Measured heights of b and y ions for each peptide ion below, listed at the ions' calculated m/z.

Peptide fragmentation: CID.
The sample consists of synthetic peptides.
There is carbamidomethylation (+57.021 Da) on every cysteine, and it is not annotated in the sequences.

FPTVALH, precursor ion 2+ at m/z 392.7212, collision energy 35
-----
319.187 (rel. 1.00) <y6++>
540.314 (rel. 0.54) <y5>
245.128 (rel. 0.32) <b2>
340.198 (rel. 0.13) <y3>
637.367 (rel. 0.13) <y6>
439.266 (rel. 0.12) <y4>
156.077 (rel. 0.10) <y1>
270.661 (rel. 0.05) <y5++>
629.366 (rel. 0.04) <b6>
346.176 (rel. 0.03) <b3>
269.161 (rel. 0.02) <y2>
445.245 (rel. 0.02) <b4>
220.137 (rel. 0.01) <y4++>
-----

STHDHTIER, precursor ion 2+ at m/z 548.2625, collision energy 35
-----
454.223 (rel. 1.00) <y7++>
655.352 (rel. 0.39) <y5>
770.379 (rel. 0.26) <y6>
518.293 (rel. 0.15) <y4>
441.173 (rel. 0.14) <b4>
175.119 (rel. 0.11) <y1>
504.746 (rel. 0.07) <y8++>
289.620 (rel. 0.06) <b5++>
417.246 (rel. 0.06) <y3>
907.438 (rel. 0.06) <y7>
921.406 (rel. 0.05) <b8>
304.162 (rel. 0.04) <y2>
326.146 (rel. 0.04) <b3>
578.232 (rel. 0.04) <b5>
792.363 (rel. 0.03) <b7>
385.693 (rel. 0.02) <y6++>
259.650 (rel. 0.01) <y4++>
679.279 (rel. 0.01) <b6>
-----

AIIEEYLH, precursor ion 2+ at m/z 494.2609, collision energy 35
-----
803.393 (rel. 1.00) <y6>
402.200 (rel. 0.86) <y6++>
690.309 (rel. 0.50) <y5>
185.128 (rel. 0.30) <b2>
561.267 (rel. 0.18) <y4>
298.213 (rel. 0.13) <b3>
432.224 (rel. 0.09) <y3>
427.255 (rel. 0.08) <b4>
556.298 (rel. 0.05) <b5>
458.742 (rel. 0.04) <y7++>
269.161 (rel. 0.02) <y2>
719.361 (rel. 0.02) <b6>
832.445 (rel. 0.02) <b7>
156.077 (rel. 0.01) <y1>
-----

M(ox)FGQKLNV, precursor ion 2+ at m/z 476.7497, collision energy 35
-----
418.210 (rel. 1.00) <b7++>
658.388 (rel. 0.90) <y6>
721.370 (rel. 0.53) <b6>
295.111 (rel. 0.41) <b2>
232.129 (rel. 0.29) <y2>
835.413 (rel. 0.20) <b7>
345.213 (rel. 0.14) <y3>
352.133 (rel. 0.14) <b3>
601.367 (rel. 0.13) <y5>
608.286 (rel. 0.12) <b5>
805.457 (rel. 0.07) <y7>
480.191 (rel. 0.05) <b4>
361.189 (rel. 0.04) <b6++>
301.187 (rel. 0.03) <y5++>
329.698 (rel. 0.02) <y6++>
403.232 (rel. 0.02) <y7++>
-----

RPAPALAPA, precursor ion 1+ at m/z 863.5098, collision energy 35
-----
774.462 (rel. 1.00) <b8>
677.409 (rel. 0.45) <b7>
606.372 (rel. 0.32) <b6>
493.288 (rel. 0.23) <b5>
325.198 (rel. 0.18) <b3>
254.161 (rel. 0.14) <b2>
539.319 (rel. 0.14) <y6>
422.251 (rel. 0.09) <b4>
707.409 (rel. 0.07) <y8>
610.356 (rel. 0.06) <y7>
442.266 (rel. 0.03) <y5>
258.145 (rel. 0.01) <y3>
-----

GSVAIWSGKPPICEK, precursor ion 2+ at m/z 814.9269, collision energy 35
-----
743.376 (rel. 1.00) <y6>
1201.603 (rel. 0.46) <y10>
1015.524 (rel. 0.41) <y9>
928.492 (rel. 0.28) <y8>
657.847 (rel. 0.13) <y11++>
601.305 (rel. 0.12) <y10++>
886.478 (rel. 0.12) <b9>
315.166 (rel. 0.09) <b4>
436.186 (rel. 0.08) <y3>
701.362 (rel. 0.08) <b7>
1193.668 (rel. 0.08) <b12>
614.330 (rel. 0.07) <b6>
693.366 (rel. 0.07) <y12++>
871.471 (rel. 0.07) <y7>
428.250 (rel. 0.06) <b5>
597.338 (rel. 0.06) <b12++>
758.383 (rel. 0.06) <b8>
1314.688 (rel. 0.06) <y11>
786.416 (rel. 0.05) <y14++>
646.323 (rel. 0.04) <y5>
741.874 (rel. 0.04) <b14++>
742.900 (rel. 0.04) <y13++>
1482.741 (rel. 0.04) <b14>
983.531 (rel. 0.03) <b10>
1353.698 (rel. 0.03) <b13>
244.129 (rel. 0.01) <b3>
276.155 (rel. 0.01) <y2>
508.266 (rel. 0.01) <y9++>
540.795 (rel. 0.01) <b11++>
1484.793 (rel. 0.01) <y13>
-----

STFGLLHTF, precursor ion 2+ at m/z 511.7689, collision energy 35
-----
417.729 (rel. 1.00) <y7++>
834.451 (rel. 0.78) <y7>
687.382 (rel. 0.68) <y6>
429.229 (rel. 0.43) <b8++>
404.193 (rel. 0.41) <y3>
756.404 (rel. 0.28) <b7>
267.134 (rel. 0.22) <y2>
189.087 (rel. 0.20) <b2>
166.086 (rel. 0.18) <y1>
857.452 (rel. 0.18) <b8>
630.361 (rel. 0.16) <y5>
517.277 (rel. 0.11) <y4>
619.345 (rel. 0.11) <b6>
393.177 (rel. 0.10) <b4>
468.253 (rel. 0.07) <y8++>
336.155 (rel. 0.04) <b3>
344.195 (rel. 0.04) <y6++>
315.684 (rel. 0.01) <y5++>
-----

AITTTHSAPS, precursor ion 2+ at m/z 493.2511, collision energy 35
-----
783.400 (rel. 1.00) <b8>
203.103 (rel. 0.54) <y2>
801.374 (rel. 0.32) <y8>
440.730 (rel. 0.21) <b9++>
401.190 (rel. 0.10) <y8++>
185.128 (rel. 0.07) <b2>
457.733 (rel. 0.06) <y9++>
700.326 (rel. 0.06) <y7>
392.203 (rel. 0.05) <b8++>
599.278 (rel. 0.05) <y6>
286.176 (rel. 0.02) <b3>
625.330 (rel. 0.02) <b6>
712.362 (rel. 0.02) <b7>
361.172 (rel. 0.01) <y4>
-----

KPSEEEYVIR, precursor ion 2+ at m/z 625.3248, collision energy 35
-----
561.277 (rel. 1.00) <y9++>
1121.547 (rel. 0.84) <y9>
1024.495 (rel. 0.61) <y8>
937.463 (rel. 0.32) <y7>
808.420 (rel. 0.24) <y6>
550.335 (rel. 0.21) <y4>
226.155 (rel. 0.17) <b2>
679.377 (rel. 0.17) <y5>
1075.531 (rel. 0.09) <b9>
700.315 (rel. 0.07) <b6>
962.447 (rel. 0.06) <b8>
387.271 (rel. 0.05) <y3>
571.272 (rel. 0.05) <b5>
288.203 (rel. 0.04) <y2>
442.230 (rel. 0.03) <b4>
863.378 (rel. 0.03) <b7>
512.751 (rel. 0.01) <y8++>
-----

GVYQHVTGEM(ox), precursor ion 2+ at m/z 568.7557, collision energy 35
-----
490.711 (rel. 1.00) <y8++>
785.394 (rel. 0.93) <b7>
971.458 (rel. 0.70) <b9>
352.117 (rel. 0.39) <y3>
684.346 (rel. 0.37) <b6>
453.165 (rel. 0.35) <y4>
552.233 (rel. 0.27) <y5>
980.414 (rel. 0.24) <y8>
689.292 (rel. 0.22) <y6>
842.416 (rel. 0.14) <b8>
817.351 (rel. 0.12) <y7>
540.245 (rel. 0.11) <y9++>
166.053 (rel. 0.10) <y1>
585.278 (rel. 0.09) <b5>
295.096 (rel. 0.05) <y2>
486.233 (rel. 0.05) <b9++>
320.160 (rel. 0.04) <b3>
448.219 (rel. 0.04) <b4>
393.201 (rel. 0.03) <b7++>
409.179 (rel. 0.02) <y7++>
421.711 (rel. 0.02) <b8++>
-----

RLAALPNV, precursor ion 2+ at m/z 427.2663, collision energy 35
-----
525.351 (rel. 1.00) <b5>
329.182 (rel. 0.80) <y3>
368.727 (rel. 0.18) <b7++>
736.446 (rel. 0.12) <b7>
412.267 (rel. 0.07) <b4>
311.705 (rel. 0.06) <b6++>
442.266 (rel. 0.05) <y4>
341.230 (rel. 0.01) <b3>
-----

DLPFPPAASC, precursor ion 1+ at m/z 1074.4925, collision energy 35
-----
602.260 (rel. 1.00) <y6>
846.381 (rel. 0.75) <y8>
809.419 (rel. 0.21) <b8>
896.451 (rel. 0.14) <b9>
738.382 (rel. 0.05) <b7>
959.466 (rel. 0.03) <y9>
337.118 (rel. 0.02) <y3>
505.208 (rel. 0.02) <y5>
749.329 (rel. 0.02) <y7>
-----